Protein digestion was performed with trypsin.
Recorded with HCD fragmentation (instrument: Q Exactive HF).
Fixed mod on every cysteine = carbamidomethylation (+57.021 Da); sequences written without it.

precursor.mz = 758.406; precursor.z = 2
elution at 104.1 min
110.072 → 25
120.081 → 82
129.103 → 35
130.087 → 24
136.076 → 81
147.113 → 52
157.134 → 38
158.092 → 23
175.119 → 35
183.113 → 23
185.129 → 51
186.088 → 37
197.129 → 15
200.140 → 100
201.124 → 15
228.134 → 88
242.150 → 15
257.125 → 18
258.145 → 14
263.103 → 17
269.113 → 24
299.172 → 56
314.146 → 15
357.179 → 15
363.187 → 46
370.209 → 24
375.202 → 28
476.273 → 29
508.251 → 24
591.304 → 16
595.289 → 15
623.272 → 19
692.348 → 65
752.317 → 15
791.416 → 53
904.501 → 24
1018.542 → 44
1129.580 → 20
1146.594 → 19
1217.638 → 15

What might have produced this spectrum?
LANAQNLVTDISEK
How sure: almost certain, 99%

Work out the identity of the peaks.
129.103 = y1-H2O, 130.087 = y1-NH3, 147.113 = y1, 157.134 = a2, 158.092 = internal AN-CO, 183.113 = internal VT-H2O, 185.129 = b2, 186.088 = internal AN, 200.140 = internal NL-CO, 201.124 = internal VT, 228.134 = internal NL, 257.125 = internal ANA, 258.145 = y2-H2O, 299.172 = b3, 314.146 = internal NAQ, 363.187 = y3, 370.209 = b4, 476.273 = y4, 591.304 = y5, 595.289 = b6-NH3, 692.348 = y6, 791.416 = y7, 904.501 = y8, 1018.542 = y9, 1129.580 = y10-NH3, 1146.594 = y10, 1217.638 = y11

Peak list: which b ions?
b2, b3 and b4.

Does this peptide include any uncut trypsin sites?
None.